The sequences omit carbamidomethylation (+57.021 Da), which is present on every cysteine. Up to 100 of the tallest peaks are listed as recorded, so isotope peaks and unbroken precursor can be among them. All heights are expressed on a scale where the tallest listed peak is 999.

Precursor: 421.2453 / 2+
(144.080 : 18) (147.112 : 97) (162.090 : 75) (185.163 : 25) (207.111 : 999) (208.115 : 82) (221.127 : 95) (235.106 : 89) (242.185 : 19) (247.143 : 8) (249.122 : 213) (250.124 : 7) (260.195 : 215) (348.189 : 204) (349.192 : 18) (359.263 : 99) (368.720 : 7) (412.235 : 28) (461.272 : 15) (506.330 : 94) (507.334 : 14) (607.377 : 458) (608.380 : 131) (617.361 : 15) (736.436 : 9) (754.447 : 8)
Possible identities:
#1 SFTFVIK (50%)
#2 SFTFVLK (50%)
Leucine and isoleucine cannot be told apart here.
Interpreted peaks (first sequence): 147.11: y1; 207.11: a2; 208.12: a2+i; 221.13: FT-28 internal; 235.11: b2; 242.19: y2-18; 247.14: FV internal; 249.12: FT internal; 250.12: FT internal+i; 260.20: y2; 348.19: TFV internal; 349.19: TFV internal+i; 359.26: y3; 368.72: y6-18(2+); 412.24: p-18(2+); 461.27: TFVI internal; 506.33: y4; 507.33: y4+i; 607.38: y5; 608.38: y5+i; 736.44: y6-18; 754.45: y6

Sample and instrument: Sample conditions: organism: Homo sapiens; material: dental calculus (archaeological); extract: SP3 protein extraction, trypsin digest. The protease used was trypsin. What were the spectra measured on? Q Exactive.